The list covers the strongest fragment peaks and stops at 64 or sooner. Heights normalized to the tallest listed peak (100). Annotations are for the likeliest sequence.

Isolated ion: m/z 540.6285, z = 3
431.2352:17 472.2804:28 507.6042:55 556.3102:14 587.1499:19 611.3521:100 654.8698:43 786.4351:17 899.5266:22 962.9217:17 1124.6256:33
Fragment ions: 472.2804 = y4; 507.6042 = y14^3; 611.3521 = y11^2; 654.8698 = y12^2; 786.4351 = y7; 899.5266 = y8; 1124.6256 = y10
Candidate: VPDSPPQLDAKPEVK
Match confidence: probable
Also possible: none
Molecular formula: C72H118N18O24 | Precursor error: +4.3 ppm | Cleavages seen: 7 of 14 | Measured neutral mass: 1618.864 Da

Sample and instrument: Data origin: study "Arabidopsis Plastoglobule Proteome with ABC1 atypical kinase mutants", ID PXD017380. The sample derives from Arabidopsis thaliana. Sample conditions: strain: Col-0; time: 2.5 weeks growth; medium: soil, 16 hour photoperiod. The digesting enzyme was trypsin. Instrument of acquisition: Q Exactive.